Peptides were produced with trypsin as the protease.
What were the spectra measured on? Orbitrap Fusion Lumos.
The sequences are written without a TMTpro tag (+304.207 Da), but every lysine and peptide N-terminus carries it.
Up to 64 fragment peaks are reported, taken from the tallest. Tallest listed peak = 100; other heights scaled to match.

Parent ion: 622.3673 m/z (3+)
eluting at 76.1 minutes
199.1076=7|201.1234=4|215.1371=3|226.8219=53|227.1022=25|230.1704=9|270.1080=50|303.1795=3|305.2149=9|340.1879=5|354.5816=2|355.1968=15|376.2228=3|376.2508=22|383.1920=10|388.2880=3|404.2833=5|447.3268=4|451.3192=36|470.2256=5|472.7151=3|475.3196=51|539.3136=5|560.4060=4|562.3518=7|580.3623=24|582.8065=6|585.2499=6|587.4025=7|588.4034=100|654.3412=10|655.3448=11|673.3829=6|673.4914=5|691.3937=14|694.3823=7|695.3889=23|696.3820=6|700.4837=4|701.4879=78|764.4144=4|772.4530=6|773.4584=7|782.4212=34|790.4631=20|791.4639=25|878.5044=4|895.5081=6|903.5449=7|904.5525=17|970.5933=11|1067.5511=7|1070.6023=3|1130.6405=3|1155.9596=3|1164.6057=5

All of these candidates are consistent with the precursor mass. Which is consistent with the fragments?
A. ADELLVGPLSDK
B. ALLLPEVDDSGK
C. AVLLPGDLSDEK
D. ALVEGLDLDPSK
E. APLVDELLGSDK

AVLLPGDLSDEK (C). Matched ions (b and y): 2 for A, 2 for B, 13 for C, 3 for D and 2 for E.

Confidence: 0.99
Marked peaks:
- 201.12: LS internal
- 270.11: PGD internal
- 305.21: whole tag
- 376.25: b1
- 383.19: LPGD internal
- 447.33: a2
- 451.32: y1
- 470.23: PGDLS internal
- 475.32: b2
- 560.41: a3
- 562.35: y2-H2O
- 580.36: y2
- 582.81: y8²⁺
- 585.25: PGDLSD internal
- 588.40: b3
- 673.49: a4
- 695.39: y3
- 701.49: b4
- 764.41: y4-H2O
- 782.42: y4
- 895.51: y5
- 970.59: b7
- 1067.55: y7
- 1164.61: y8